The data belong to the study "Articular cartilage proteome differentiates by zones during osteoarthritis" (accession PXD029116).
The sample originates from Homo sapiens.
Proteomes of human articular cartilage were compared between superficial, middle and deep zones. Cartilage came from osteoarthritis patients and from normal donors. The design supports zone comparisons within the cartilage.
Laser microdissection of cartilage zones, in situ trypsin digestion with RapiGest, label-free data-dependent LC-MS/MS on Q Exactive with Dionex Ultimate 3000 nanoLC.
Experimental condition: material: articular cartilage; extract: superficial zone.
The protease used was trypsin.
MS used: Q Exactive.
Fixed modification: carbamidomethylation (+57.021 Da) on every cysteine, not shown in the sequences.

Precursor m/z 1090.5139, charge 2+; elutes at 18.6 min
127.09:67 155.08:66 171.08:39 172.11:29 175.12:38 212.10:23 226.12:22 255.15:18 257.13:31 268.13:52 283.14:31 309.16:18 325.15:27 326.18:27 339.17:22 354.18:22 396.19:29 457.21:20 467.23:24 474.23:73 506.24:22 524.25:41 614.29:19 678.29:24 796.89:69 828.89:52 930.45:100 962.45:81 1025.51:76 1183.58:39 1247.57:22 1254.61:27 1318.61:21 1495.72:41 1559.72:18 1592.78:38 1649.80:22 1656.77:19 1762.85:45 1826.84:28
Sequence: GAAGPP(ox)GPP(ox)GAAGTP(ox)GLQGM(ox)P(ox)GER
Conf.: 40%
Other candidates: none close
Precursor neutral mass: 2179.013 Da
Peak assignments:
ion	m/z
a3	172.11
y1	175.12
int. AGP	226.12
b4	257.13
int. GPP(ox)	268.13
int. GPP(ox)G	325.15
a5	326.18
int. AGPP(ox)	339.17
b5	354.18
y4-NH3	457.21
b6	467.23
y4	474.23
b7-H2O	506.24
b7	524.25
y6-CH4SO	614.29
y6	678.29
y17-CH4SO++	796.89
y17++	828.89
y20-CH4SO++	930.45
y20++	962.45
y10-CH4SO	1025.51
y12-CH4SO	1183.58
y12	1247.57
y13-CH4SO	1254.61
y13	1318.61
y16-CH4SO	1495.72
y16	1559.72
y17-CH4SO	1592.78
y18-CH4SO	1649.80
y17	1656.77
y19-CH4SO	1762.85
y19	1826.84